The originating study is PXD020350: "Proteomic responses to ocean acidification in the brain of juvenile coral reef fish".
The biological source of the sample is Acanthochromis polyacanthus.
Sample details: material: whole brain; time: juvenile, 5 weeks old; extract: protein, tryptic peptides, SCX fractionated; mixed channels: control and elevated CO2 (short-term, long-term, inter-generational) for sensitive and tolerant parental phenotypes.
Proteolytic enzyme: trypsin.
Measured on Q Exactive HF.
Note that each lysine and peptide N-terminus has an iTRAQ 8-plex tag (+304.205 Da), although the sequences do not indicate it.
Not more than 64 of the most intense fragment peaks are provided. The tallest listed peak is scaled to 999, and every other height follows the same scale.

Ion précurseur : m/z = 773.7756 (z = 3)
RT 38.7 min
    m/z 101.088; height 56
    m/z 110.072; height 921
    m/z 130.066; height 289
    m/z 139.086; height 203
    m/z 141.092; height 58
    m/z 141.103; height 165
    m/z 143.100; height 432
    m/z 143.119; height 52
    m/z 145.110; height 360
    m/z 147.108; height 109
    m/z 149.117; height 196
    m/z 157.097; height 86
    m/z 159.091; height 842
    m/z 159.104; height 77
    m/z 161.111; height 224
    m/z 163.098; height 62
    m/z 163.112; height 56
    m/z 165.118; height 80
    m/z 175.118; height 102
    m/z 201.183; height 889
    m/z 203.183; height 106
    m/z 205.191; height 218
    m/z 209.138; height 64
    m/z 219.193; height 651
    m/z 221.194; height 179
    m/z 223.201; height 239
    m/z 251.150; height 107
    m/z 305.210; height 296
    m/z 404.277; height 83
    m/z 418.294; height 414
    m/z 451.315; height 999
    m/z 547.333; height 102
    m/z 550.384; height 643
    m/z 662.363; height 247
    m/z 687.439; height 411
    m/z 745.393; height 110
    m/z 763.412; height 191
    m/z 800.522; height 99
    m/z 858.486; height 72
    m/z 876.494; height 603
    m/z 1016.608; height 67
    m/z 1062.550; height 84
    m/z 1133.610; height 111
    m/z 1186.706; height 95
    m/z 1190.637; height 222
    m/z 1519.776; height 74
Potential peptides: {"LEDTLWAGLTDLHVK": 0.99}
Modified residues: only the fixed ones
Precursor error: -2.0 ppm
Explained intensity: 56%
Bond coverage: 12 of 14
Residues the ladder does not order: W6-A7, T10-D11
What each peak is: 451.315 = y1, 550.384 = y2, 687.439 = y3, 800.522 = y4, 1016.608 = y6, 1186.706 = y8, 418.294 = b1, 547.333 = b2, 662.363 = b3, 763.412 = b4, 876.494 = b5, 1133.610 = b7, 1190.637 = b8, 1519.776 = b11, 745.393 = b4-H2O, 858.486 = b5-H2O, 251.150 = int. LH, 110.072 = imm H, 159.091 = imm W, 305.210 = tag ion